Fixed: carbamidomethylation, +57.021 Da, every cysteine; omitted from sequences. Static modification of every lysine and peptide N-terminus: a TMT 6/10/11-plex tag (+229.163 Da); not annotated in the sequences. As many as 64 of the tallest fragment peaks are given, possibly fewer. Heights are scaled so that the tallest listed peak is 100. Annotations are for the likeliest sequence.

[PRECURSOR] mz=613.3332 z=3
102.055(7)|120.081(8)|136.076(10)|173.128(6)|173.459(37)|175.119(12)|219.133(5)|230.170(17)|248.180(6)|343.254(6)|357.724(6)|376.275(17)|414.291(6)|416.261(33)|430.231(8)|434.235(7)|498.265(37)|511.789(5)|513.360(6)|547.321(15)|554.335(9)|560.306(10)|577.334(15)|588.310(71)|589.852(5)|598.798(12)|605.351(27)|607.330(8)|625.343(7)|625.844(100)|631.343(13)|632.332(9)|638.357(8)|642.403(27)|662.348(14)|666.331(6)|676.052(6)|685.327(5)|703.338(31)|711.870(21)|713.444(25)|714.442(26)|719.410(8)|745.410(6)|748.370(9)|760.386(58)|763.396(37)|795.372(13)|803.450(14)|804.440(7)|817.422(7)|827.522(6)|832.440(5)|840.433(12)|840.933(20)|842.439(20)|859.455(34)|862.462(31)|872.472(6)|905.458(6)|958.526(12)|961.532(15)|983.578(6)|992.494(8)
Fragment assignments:
ion	m/z
y6	588.310
y4	416.261
b4	642.403
b5	713.444
cleaved tag	230.170
y12++	598.798
y1	175.119
y15++	748.370
parent-H2O+++	607.330
imm. E	102.055
b1	343.254
b3	513.360
b2	414.291
Potential peptides:
1. LAVEALSSLDGDLAGR + a sodium ion in place of a proton (+21.982 Da) (site open) (0.90)
Protein: Creatine kinase B-type (CKB, P12277) | Neutral mass: 1836.978 Da

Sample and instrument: Derived from Homo sapiens. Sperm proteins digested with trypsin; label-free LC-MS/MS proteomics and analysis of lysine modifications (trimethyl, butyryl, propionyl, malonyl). Conditions of this sample: material: sperm from semen; clinical group: normal. The peptides come from proteins digested with trypsin. Instrument: Orbitrap Fusion, HCD.